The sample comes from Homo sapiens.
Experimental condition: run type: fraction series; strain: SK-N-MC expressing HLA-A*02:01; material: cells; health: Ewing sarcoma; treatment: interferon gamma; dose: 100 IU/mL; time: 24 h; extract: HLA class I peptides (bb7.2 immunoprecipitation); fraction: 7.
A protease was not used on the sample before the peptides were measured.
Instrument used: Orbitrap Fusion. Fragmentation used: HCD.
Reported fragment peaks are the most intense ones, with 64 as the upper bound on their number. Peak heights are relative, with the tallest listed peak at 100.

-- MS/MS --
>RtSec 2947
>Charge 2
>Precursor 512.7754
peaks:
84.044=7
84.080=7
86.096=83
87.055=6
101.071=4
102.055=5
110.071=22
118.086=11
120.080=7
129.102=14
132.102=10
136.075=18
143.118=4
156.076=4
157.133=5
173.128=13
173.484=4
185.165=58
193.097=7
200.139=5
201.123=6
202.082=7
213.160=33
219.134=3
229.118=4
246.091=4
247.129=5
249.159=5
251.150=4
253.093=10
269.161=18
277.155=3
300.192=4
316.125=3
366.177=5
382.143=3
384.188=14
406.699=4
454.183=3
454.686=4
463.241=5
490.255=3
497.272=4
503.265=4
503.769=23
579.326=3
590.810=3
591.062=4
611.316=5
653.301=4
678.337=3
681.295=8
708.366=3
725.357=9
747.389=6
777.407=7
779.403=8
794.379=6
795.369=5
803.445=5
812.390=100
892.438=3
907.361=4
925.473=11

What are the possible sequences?
VLSNNIDHL
Certainty: firm

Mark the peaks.
y7 (812.390) | imm L/I (86.096) | a2 (185.165) | b2 (213.160) | parent-H2O++ (503.769) | imm H (110.071) | y2 (269.161) | y3 (384.188) | internal LS-CO (173.128) | y8 (925.473) | internal DH (253.093) | y1 (132.102) | y6 (725.357) | internal SN (202.082) | y7-H2O (794.379) | internal LS (201.123) | imm N (87.055) | y7-NH3 (795.369) | y8++ (463.241) | y3-H2O (366.177) | y5 (611.316) | b3 (300.192) | y2-H2O (251.150) | y4 (497.272) | y7++ (406.699) | internal ID (229.118) | internal SNN (316.125)

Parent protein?
Testis-expressed protein 10 (TEX10, Q9NXF1), residues 423 to 431.

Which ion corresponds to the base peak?
The peak at m/z 812.390 comes from y7, that is, the last 7 residues (SNNIDHL), charge 1+.

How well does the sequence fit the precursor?
m/z (calc) = 512.7747; error = +1.3 ppm.

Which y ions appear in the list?
y1, y2, y3, y4, y5, y6, y7 and y8.